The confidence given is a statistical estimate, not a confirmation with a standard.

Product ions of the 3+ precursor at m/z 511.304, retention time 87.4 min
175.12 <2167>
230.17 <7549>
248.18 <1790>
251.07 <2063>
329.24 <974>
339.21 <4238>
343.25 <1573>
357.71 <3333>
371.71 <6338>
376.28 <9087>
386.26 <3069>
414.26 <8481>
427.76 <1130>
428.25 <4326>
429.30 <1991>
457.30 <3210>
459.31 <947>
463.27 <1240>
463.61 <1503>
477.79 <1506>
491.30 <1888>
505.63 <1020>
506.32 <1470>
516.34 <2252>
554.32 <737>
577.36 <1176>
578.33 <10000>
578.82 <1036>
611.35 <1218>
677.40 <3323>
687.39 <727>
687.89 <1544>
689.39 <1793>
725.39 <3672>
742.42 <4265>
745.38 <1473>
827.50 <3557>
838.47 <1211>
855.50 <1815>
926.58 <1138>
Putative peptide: [TMT6plex]-RANGNLVSDK[TMT6plex]
How sure: 99%
Next best: none found
Mods: a TMT 6/10/11-plex tag on the N-terminus and a TMT 6/10/11-plex tag on K10 | Theoretical neutral mass: 1530.8884 Da | Intensity explained: 56% | Protein match: Protein mono-ADP-ribosyltransferase PARP14 (PARP14, Q460N5) | Species: Homo sapiens | Observed mass: 1530.890 Da | Residues the ladder does not order: R1-N5
Fragment ions: 230.17 -> intact tag, 371.71 -> b5²⁺, 376.28 -> y1, 428.25 -> b6²⁺, 477.79 -> b7²⁺, 491.30 -> y2, 505.63 -> parent-NH3³⁺, 554.32 -> b3-NH3, 578.33 -> y3, 578.82 -> b9²⁺, 611.35 -> b4-NH3, 677.40 -> y4, 725.39 -> b5-NH3, 742.42 -> b5, 827.50 -> a6, 838.47 -> b6-NH3, 855.50 -> b6

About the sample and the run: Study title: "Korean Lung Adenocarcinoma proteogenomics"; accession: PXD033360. Sample origin: Homo sapiens. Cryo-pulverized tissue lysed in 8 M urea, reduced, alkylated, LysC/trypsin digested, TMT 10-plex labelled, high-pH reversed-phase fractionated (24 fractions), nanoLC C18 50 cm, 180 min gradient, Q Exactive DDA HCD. Conditions of this sample: material: lung tissue; clinical group: never-smoker lung adenocarcinoma without EGFR or ALK alteration; extract: tryptic peptides, high-pH reversed-phase fraction, global proteome; fraction: 19. Protease for the digest: trypsin. Measured on Q Exactive (HCD).